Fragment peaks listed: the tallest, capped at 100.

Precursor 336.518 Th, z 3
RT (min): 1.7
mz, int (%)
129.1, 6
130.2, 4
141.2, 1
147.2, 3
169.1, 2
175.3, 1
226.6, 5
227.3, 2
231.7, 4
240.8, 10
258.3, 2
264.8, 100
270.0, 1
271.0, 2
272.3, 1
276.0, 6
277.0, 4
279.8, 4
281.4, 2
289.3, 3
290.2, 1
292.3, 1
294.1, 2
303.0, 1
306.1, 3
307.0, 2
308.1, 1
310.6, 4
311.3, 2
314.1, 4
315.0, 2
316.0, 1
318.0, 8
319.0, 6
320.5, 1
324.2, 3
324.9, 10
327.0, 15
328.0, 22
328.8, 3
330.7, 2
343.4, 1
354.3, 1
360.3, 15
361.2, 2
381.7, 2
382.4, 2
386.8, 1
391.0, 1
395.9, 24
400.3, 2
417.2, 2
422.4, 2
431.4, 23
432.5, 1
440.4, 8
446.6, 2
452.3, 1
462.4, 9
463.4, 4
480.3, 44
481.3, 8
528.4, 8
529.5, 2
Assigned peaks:
ion	m/z
y1 +K	147.2
y4 +AAA	360.3
y6 +PA	528.4
y6^2+	264.8
b4	480.3
b6^2+ +PA	324.9
b8^2+ +AA	395.9
b4-H2O	462.4
b4^2+ or b7^3+	240.8
y5 or b9^2+	431.4
y4 iso1	361.2
b4-H2O iso1	463.4
b4 iso1	481.3
y6 iso1	529.5
Call: ARDHPAAAAK
How sure: 0.99
Other candidates: nothing close
Modifications: none
Intensity explained: 62%
Cleavages seen: 4 of 9
Order taken from the database: A1-H4, P5-A6

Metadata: Taxonomy: Magallana gigas. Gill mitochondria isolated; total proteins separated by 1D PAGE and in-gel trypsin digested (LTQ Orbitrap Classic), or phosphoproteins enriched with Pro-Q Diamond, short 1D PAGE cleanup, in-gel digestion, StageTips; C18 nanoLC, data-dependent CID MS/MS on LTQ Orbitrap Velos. Sample conditions: material: gill mitochondria. The digest was prepared with trypsin. Fragment ions were generated by CID. The fragment scans are low resolution (about ±0.5 m/z).